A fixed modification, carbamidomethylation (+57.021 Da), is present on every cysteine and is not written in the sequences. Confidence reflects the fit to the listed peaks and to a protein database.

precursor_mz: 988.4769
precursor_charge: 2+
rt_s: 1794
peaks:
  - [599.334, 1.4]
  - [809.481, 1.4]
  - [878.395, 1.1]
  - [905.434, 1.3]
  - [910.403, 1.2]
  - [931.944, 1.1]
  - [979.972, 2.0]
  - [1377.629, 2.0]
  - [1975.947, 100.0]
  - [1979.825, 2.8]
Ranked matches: {"TPLTVSPIEQQDDFETR": "60%"}
Interpreted peaks: 599.334 b6 | 809.481 b8 | 910.403 y7 | 979.972 p-NH3++ | 1377.629 y11

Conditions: The sample under study is from Periconia digitata. Experimental condition: strain: Y3 (CNCM I-4278); material: mycelium. The digest was prepared with trypsin. Instrument for these spectra: timsTOF Pro.